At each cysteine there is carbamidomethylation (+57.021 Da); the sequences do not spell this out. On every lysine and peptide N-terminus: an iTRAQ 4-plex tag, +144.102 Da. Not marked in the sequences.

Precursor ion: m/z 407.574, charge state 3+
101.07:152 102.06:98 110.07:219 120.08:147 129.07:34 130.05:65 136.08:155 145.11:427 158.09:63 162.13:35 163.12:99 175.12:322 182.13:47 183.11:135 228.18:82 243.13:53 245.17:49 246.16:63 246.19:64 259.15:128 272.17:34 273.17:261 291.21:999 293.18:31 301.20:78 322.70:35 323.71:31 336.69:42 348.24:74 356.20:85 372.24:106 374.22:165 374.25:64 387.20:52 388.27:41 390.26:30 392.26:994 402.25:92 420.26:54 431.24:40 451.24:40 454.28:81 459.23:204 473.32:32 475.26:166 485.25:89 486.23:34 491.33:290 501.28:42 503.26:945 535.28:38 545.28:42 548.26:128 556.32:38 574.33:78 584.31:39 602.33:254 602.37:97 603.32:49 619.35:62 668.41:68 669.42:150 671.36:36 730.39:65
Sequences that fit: {"QTEVQVTK": 0.99}
Chemical formula: C47[13C]6H93N13[15N]2O17
Calculated monoisotopic mass: 1219.7016 Da
Bond coverage: 7 of 7
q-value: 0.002
Protein's organism: Mus musculus
Precursor neutral mass: 1219.700 Da
Stretches of unproven order: none
Fragment ions: 101.07 -> immonium Q, 102.06 -> immonium E, 145.11 -> cleaved tag, 245.17 -> a1, 273.17 -> b1, 291.21 -> y1, 301.20 -> y4-18^2+, 356.20 -> b2-18, 374.22 -> b2, 374.25 -> y2-18, 392.26 -> y2, 473.32 -> y3-18, 475.26 -> a3, 485.25 -> b3-18, 486.23 -> b3-17, 491.33 -> y3, 503.26 -> b3, 574.33 -> a4, 602.33 -> b4, 602.37 -> y4-17, 730.39 -> b5

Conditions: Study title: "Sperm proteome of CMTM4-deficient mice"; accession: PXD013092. Sample: Mus musculus. Experimental condition: material: sperm; itraq mix: Cmtm4 knockout and wild type. Cleaved with trypsin. Spectra from Q Exactive.